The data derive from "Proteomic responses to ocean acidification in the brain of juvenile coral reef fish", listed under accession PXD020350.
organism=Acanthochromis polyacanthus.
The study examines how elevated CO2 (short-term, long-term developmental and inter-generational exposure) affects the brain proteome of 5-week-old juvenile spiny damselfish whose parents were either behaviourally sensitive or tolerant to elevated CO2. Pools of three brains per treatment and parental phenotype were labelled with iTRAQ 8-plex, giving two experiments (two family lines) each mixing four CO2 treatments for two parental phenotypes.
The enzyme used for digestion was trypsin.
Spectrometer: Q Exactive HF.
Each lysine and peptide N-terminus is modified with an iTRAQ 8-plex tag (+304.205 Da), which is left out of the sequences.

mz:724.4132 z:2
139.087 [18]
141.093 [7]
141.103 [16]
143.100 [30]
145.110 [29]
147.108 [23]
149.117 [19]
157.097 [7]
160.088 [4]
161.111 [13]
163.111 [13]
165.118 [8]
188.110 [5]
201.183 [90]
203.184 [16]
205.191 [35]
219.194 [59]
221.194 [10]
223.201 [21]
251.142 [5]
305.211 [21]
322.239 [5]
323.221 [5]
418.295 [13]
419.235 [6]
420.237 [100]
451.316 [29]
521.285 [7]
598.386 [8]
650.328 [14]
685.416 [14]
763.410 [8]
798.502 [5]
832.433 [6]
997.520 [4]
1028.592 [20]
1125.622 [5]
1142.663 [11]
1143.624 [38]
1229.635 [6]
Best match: DTESLFK 75%; alternatively DTELSFK 25%
The order of two neighbouring residues is in doubt.
Annotation (first sequence):
* 451.316 = y1 +K
* 598.386 = y2 +F
* 798.502 = y4 +SL
* 1028.592 = y6 +TE
* 420.237 = b1 +D
* 521.285 = b2 +T
* 650.328 = b3 +E
* 997.520 = b6 +SLF
* 832.433 = b5-H2O
* 305.211 = tag ion